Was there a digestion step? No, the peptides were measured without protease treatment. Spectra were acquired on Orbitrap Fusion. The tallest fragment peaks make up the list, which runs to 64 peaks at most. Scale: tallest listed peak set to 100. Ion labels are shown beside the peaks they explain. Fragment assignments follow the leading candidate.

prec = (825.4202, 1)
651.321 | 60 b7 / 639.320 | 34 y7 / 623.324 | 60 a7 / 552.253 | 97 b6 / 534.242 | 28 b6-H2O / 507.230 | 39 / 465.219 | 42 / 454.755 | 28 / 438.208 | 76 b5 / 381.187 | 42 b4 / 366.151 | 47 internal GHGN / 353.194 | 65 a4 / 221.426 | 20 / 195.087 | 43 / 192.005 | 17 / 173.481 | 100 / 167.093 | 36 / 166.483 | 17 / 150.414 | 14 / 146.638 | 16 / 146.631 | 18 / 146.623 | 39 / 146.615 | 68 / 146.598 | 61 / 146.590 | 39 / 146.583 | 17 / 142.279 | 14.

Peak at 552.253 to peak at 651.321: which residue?
With a residue mass of 99.068, valine (V) matches the gap of 99.068.

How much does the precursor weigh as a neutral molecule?
Evaluating 1 × (m/z − 1.00728) gives 824.413 Da.

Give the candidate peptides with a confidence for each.
1. SVGHGNVGV - 99%

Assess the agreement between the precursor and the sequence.
The expected m/z is 825.4213, making the error -1.4 ppm.